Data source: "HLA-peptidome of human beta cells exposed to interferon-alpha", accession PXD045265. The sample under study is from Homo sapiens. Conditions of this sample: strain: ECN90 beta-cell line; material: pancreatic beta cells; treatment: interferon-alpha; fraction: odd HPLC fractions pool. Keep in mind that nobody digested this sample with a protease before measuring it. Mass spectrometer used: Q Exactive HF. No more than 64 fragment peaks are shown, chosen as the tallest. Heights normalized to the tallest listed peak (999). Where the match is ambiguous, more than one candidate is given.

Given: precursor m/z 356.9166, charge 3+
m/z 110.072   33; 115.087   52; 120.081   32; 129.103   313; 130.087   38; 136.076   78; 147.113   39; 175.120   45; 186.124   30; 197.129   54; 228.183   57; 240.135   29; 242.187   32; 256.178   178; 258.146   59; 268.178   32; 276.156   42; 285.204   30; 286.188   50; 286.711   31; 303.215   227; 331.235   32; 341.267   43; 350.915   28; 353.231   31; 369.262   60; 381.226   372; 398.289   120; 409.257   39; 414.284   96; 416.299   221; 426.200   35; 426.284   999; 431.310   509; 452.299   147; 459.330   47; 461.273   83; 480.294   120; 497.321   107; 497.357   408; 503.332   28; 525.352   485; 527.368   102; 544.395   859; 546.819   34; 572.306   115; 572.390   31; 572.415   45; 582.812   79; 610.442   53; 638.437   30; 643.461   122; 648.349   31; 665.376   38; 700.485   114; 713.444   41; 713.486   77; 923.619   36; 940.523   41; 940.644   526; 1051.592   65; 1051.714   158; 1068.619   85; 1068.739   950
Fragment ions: 147.11 y1 | 303.22 y2 | 431.31 y3 | 544.40 y4 | 643.46 y5 | 700.49 y6 | 256.18 b2 | 369.26 b3 | 426.28 b4 | 525.35 b5 | 638.44 b6 | 129.10 y1-H2O | 130.09 y1-NH3 | 285.20 y2-H2O | 286.19 y2-NH3 | 414.28 y3-NH3 | 527.37 y4-NH3 | 120.08 b2-NH3++ | 409.26 b4-NH3 | 228.18 a2 | 341.27 a3 | 398.29 a4 | 497.36 a5 | 610.44 a6 | 350.92 precursor-H2O+++ | 1068.74 precursor | 242.19 LK internal
Proposed sequence: RVLGVLKRK
Estimated probability: 99%
Formula: C48H93N17O10
Calculated monoisotopic mass: 1067.7291 Da
Intensity explained: 66%
Bonds covered: 7 of 8
From protein: 3'-5' exoribonuclease HELZ2 (HELZ2, Q9BYK8)
Organism: Homo sapiens
Measured neutral mass: 1067.728 Da